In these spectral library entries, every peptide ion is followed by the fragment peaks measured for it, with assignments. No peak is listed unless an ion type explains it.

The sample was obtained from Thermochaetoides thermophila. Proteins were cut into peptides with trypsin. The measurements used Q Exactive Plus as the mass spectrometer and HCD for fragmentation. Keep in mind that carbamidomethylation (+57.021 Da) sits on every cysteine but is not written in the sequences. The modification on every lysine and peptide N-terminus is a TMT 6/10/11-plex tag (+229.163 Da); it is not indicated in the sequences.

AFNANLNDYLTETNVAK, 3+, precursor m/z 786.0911
120.080: 7 = immonium F
136.075: 35 = immonium Y
216.097: 6 = int(TN)
230.077: 5 = int(ND)
230.170: 21 = intact tag
231.097: 7 = int(TE)
301.207: 6 = b1
343.160: 8 = int(LND)
376.274: 46 = y1
447.311: 100 = y2
448.275: 8 = b2
546.380: 31 = y3
562.317: 20 = b3
633.354: 25 = b4
660.424: 35 = y4
744.447: 4 = y5-17
747.397: 59 = b5
761.471: 40 = y5
860.481: 28 = b6
872.505: 6 = y6-18
890.512: 22 = y6
973.553: 7 = y7-18
974.529: 24 = b7
991.560: 34 = y7
1072.523: 6 = b8-17
1089.550: 79 = b8
1104.647: 10 = y8
1235.585: 6 = b9-17
1252.613: 31 = b9
1365.698: 14 = b10
Estimated confidence: near certain

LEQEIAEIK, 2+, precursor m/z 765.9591
230.170: 100 = intact tag
315.258: 19 = a1
343.253: 37 = b1
376.275: 78 = y1
444.301: 10 = a2
472.296: 43 = b2
489.359: 45 = y2
572.358: 7 = a3
600.353: 24 = b3
618.402: 26 = y3
689.439: 52 = y4
701.400: 15 = a4
729.397: 65 = b4
756.955: 21 = precursor-18^2+
757.452: 36 = precursor-17^2+
802.523: 33 = y5
814.489: 9 = a5
842.481: 43 = b5
913.520: 34 = b6
931.567: 21 = y6
1014.567: 8 = a7
1042.560: 65 = b7
1059.625: 30 = y7
1155.644: 30 = b8
1188.665: 34 = y8
Estimated confidence: near certain

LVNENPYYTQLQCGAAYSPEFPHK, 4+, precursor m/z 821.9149
136.075: 18 = immonium Y
227.102: 6 = int(PE)
230.113: 8 = int(TQ)
230.170: 9 = intact tag
233.128: 11 = int(PY-28)
261.122: 6 = int(PY)
289.096: 12 = int(QC)
305.696: 7 = y3^2+
376.275: 22 = y1
442.322: 8 = b2
492.279: 16 = y6^2+
513.333: 11 = y2
535.794: 10 = y7^2+
556.364: 6 = b3
610.386: 65 = y3
652.844: 8 = y9^2+
685.407: 21 = b4
716.874: 7 = y11^2+
717.373: 8 = y11^2+ iso1
757.454: 12 = y4
796.890: 10 = y12^2+
799.450: 100 = b5
852.408: 9 = y13-17^2+
983.549: 44 = y6
1031.573: 6 = a7
1059.566: 26 = b7
1070.581: 22 = y7
1222.630: 10 = b8
1233.642: 10 = y8
Estimated confidence: near certain